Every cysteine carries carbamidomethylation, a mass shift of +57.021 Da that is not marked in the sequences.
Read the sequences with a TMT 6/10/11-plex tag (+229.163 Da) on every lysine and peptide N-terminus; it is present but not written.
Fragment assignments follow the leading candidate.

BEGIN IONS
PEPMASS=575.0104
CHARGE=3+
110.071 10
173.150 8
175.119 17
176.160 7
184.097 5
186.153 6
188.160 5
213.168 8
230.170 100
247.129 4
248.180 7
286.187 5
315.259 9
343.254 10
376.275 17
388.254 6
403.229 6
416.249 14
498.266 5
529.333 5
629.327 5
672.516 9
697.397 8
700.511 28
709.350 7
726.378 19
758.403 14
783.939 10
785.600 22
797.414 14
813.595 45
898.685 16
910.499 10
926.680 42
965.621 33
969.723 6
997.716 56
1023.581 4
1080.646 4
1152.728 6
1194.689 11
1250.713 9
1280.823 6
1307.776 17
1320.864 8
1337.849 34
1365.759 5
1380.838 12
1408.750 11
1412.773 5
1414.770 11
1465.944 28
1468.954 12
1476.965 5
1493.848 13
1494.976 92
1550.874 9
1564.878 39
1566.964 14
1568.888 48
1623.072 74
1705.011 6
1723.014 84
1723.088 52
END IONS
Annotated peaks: y1 (376.275) | y4 (965.621) | y5 (1080.646) | y6 (1194.689) | y7 (1307.776) | b1 (416.249) | b2 (529.333) | b4 (758.403) | a1 (388.254) | p (1723.014) | tag ion (230.170)
Peptide candidates: {"WINDTMKK": "probable"}
Modified residues: only the fixed ones | Theoretical neutral mass: 1722.0107 Da | Protein's organism: Homo sapiens | Neutral mass: 1722.009 Da | Order taken from the database: T5-K7

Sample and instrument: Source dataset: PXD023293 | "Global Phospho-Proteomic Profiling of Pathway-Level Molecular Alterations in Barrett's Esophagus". The analysed material came from Homo sapiens. Sample details: material: esophageal biopsy; multiplexed: Barrett's esophagus, paired adjacent normal and non-Barrett's control biopsies. For digestion, trypsin was used. Instrument used: Q Exactive HF-X. Processing: isotope clusters collapsed and converted to charge 1; other peaks left as measured.